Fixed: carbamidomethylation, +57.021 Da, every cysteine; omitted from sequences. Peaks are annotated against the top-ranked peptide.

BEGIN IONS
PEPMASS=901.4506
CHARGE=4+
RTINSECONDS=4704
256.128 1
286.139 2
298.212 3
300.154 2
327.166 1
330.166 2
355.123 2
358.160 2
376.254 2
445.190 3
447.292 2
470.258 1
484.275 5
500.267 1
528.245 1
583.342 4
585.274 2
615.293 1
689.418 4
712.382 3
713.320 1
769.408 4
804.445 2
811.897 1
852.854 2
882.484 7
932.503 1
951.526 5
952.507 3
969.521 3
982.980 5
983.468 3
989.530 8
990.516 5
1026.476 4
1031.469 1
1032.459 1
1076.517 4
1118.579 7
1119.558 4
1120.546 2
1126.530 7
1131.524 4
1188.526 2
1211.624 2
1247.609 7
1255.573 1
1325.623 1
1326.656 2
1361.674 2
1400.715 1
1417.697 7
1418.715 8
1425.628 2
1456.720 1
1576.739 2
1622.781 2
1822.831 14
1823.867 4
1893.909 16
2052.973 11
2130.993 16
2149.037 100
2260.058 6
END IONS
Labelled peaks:
376.254,y3
447.292,y4
689.418,y6
804.445,y7
932.503,y9
989.530,y10
1118.579,y11
1247.609,y12
1893.909,y19
982.980,y20^2
2149.037,y22
298.212,b3
484.275,b5
583.342,b6
712.382,b7
769.408,b8
882.484,b9
969.521,b10
2260.058,y23-17
256.128,int PSA
286.139,int GEV
300.154,int LGE
327.166,int PSAA
330.166,int SLE
358.160,int EVE
445.190,int SLED
Best candidate: ALLGEVEGLSLEDQPSAASNGFGLEEGGADELATKK
Posterior probability: 99%
Other possibilities: -
Modifications: none; Elemental formula: C154H248N40O59; Calculated mass: 3601.7635 Da; Error: +2.7 ppm; Matched intensity: 60%; Bond coverage: 18 of 35; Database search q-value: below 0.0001; From protein: Coatomer subunit alpha (SMACR_03535, A0A8S8ZZB5); Stretches of unproven order: A1-L3, G4-E5, L11-Q14, P15-S16, A18-L24, G28-A29, E31-L32, T34-K36

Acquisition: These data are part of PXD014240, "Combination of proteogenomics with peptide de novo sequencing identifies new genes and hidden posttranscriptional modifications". The sample is from Sordaria macrospora. Experimental condition: strain: R19027 (wild type); genotype: wild type; genome: PRJNA391581; material: mycelium; time: 7 days; medium: BMM liquid medium; method: trypsin digestion, pH 8. enzyme=trypsin.